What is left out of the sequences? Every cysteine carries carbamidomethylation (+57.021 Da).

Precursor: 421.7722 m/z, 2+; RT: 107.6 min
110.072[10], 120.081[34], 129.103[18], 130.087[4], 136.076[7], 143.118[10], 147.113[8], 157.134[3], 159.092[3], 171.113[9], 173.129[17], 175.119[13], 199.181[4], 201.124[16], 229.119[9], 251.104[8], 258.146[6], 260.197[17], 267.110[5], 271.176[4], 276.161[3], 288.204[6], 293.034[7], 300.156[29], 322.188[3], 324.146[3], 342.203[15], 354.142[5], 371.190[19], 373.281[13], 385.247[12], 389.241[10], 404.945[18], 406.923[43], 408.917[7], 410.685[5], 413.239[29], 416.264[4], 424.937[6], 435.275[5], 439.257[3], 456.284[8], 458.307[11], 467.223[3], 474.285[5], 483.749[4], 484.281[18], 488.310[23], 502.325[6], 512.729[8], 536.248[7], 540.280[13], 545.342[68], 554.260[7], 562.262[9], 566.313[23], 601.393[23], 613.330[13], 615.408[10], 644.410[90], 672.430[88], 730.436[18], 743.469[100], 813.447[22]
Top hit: VAAIDLLK
Probability: 99%
Next best: -
Formula: C39H71N9O11; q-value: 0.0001; Precursor neutral mass: 841.530 Da
Identified fragments: y_7 = 743.469 | y_6 = 672.430 | int. AIDL = 413.239 | int. AID = 300.156 | y_5 = 601.393 | y_4 = 488.310 | y_1-H2O = 129.103 | y_2 = 260.197 | int. IDL = 342.203 | y_3 = 373.281 | a_2 = 143.118 | b_2 = 171.113 | y_1 = 147.113 | y_1-NH3 = 130.087

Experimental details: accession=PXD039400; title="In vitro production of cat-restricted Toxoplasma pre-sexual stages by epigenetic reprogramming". Species in the dataset: Homo sapiens and Toxoplasma gondii RH. The study tests whether the transcription factors AP2XII-1 and AP2XI-2 repress merozoite genes in Toxoplasma tachyzoites. Human fibroblasts were infected with an RH strain in which both factors carry auxin-inducible degrons. The cells were treated with indole-3-acetic acid for 24, 32 or 48 h or mock-treated, and whole-proteome changes were measured in three biological replicates per condition. Sample details: strain: RH AP2XII-1 mAID / AP2XI-2 mAID; material: infected human foreskin fibroblast cells; genotype: AP2XII-1 and AP2XI-2 conditional double knockdown (auxin-inducible degron); treatment: indole-3-acetic acid (AP2 depletion); time: 48 h; medium: DMEM with 10% fetal bovine serum. Cleaved with trypsin. Spectrometer: Q Exactive HF.